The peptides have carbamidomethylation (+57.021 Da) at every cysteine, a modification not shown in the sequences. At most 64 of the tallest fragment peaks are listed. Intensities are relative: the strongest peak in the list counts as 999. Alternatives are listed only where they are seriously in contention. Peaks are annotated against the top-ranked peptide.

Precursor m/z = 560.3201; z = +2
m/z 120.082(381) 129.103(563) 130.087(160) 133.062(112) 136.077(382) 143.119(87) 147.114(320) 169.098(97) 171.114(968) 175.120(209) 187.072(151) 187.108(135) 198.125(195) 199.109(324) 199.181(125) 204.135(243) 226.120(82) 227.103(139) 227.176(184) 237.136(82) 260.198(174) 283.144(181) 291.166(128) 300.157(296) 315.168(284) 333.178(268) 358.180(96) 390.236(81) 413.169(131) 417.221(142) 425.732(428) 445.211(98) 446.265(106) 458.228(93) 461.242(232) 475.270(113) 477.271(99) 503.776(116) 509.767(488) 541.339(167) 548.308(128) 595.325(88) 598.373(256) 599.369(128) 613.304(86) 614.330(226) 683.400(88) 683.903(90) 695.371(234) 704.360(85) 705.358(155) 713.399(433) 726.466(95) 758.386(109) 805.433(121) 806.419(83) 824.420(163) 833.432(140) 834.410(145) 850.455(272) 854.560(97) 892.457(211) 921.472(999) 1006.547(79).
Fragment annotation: 133.062: y1 +N | 458.228: y4 +PLS[+27.9949] | 614.330: y5 +R | 713.399: y6 +V | 850.455: y7 +H | 425.732: y7^2+ | 475.270: y8^2+ +V | 1006.547: y9 +G | 503.776: y9^2+ | 171.114: b2 +IG | 833.432: y7-NH3 | 417.221: y7-NH3^2+ | 143.119: a2
Top candidate: IGVHVRPLS[+27.9949]N (fairly confident, 85%)
Molecular formula: C49H82N16O14; Share of listed intensity explained: 24%; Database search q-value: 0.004; Neutral mass: 1118.626 Da

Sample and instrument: Species of origin: Arabidopsis thaliana. Sample conditions: strain: Col-0; genotype: wild type; material: seedlings (cotyledons); treatment: lincomycin; time: 6 days after sowing; extract: soluble protein fraction. The proteins were cleaved with trypsin. MS/MS acquired on Q Exactive.